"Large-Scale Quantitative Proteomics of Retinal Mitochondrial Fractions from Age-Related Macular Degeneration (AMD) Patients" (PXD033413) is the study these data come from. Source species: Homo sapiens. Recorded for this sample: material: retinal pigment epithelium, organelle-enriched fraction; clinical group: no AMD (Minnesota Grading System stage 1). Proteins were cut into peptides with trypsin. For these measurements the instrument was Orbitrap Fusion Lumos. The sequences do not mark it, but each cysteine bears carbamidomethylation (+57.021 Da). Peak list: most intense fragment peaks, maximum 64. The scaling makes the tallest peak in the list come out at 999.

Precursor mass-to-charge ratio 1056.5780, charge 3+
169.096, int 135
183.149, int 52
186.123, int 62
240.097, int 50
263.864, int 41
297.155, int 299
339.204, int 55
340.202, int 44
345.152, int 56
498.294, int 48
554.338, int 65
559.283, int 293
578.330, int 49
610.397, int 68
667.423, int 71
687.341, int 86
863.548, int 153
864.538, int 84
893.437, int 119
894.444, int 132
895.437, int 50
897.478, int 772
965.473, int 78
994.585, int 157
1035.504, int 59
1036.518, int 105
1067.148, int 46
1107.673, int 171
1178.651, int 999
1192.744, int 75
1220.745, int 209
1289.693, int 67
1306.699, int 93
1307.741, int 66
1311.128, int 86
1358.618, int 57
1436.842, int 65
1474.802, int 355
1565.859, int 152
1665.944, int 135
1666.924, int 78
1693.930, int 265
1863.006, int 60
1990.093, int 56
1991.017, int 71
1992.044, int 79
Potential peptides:
1) RIINLGPVMLISEEQPAQPALPIQPEGTR (confident)
Modifications: none | Elemental formula: C140H235N39O42S | Monoisotopic mass: 3166.7173 Da | Matched intensity: 74% | Organism: Homo sapiens | Order not fixed by the main ion series: R1-L5, P7-V8, S12-E13, P16-A17, P19-L21, P22-I23, P25-R29
What each peak is: 559.283 -> y5, 687.341 -> y6, 897.478 -> y8, 1178.651 -> y11, 1306.699 -> y12, 1474.802 -> y14, 610.397 -> b5, 667.423 -> b6, 863.548 -> b8, 994.585 -> b9, 1107.673 -> b10, 554.338 -> b10++, 1220.745 -> b11, 1436.842 -> b13, 1565.859 -> b14, 1693.930 -> b15, 1990.093 -> b18, 1289.693 -> y12-NH3, 965.473 -> y18-H2O++, 169.096 -> int(PA), 297.155 -> int(QPA), 339.204 -> int(PIQ), 578.330 -> int(PAQPAL)